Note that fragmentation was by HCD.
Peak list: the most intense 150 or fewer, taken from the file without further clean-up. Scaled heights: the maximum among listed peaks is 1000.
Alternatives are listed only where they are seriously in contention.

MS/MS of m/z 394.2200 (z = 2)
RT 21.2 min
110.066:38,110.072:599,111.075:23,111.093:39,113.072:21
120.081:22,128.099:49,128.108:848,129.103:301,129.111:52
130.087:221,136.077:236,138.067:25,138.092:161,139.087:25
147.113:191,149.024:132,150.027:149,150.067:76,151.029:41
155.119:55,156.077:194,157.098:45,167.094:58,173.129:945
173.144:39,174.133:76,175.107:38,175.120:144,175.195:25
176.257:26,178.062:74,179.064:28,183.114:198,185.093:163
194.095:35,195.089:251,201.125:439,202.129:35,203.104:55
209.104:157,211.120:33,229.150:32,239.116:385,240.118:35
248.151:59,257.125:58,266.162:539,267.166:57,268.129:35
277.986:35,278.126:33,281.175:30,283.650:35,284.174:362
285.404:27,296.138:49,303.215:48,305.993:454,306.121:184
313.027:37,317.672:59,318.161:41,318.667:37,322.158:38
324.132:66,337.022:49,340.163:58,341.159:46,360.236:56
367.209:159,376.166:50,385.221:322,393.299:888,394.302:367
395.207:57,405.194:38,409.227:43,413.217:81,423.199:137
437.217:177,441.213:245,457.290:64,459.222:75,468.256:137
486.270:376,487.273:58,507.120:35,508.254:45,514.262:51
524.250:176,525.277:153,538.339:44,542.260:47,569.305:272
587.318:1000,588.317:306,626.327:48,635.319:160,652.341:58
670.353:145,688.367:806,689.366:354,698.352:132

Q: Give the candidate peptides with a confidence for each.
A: {"VTTTTHK": "99%"}

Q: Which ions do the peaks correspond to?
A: 110.072: imm H; 111.075: imm H 13C; 129.103: y1-H2O; 130.087: y1-NH3; 147.113: y1; 173.129: a2; 174.133: a2 13C; 175.107: internal-TT-CO; 183.114: b2-H2O; 185.093: internal-TT-H2O; 201.125: b2; 202.129: b2 13C; 203.104: internal-TT; 211.120: internal-TH-CO; 239.116: internal-TH; 240.118: internal-TH 13C; 266.162: y2-H2O; 267.166: y2-H2O 13C; 284.174: y2; 340.163: internal-TTH; 367.209: y3-H2O; 385.221: y3; 441.213: internal-TTTH; 468.256: y4-H2O; 486.270: y4; 487.273: y4 13C; 569.305: y5-H2O; 587.318: y5; 588.317: y5 13C; 670.353: y6-H2O; 688.367: y6; 689.366: y6 13C

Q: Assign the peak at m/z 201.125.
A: You are looking at b2 at m/z 201.125, which corresponds to the first 2 residues (VT), charge 1+.

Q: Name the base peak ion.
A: m/z 587.318 is y5: the last 5 residues (TTTHK), charge 1+.

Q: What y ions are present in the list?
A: y1, y2, y3, y4, y5 and y6.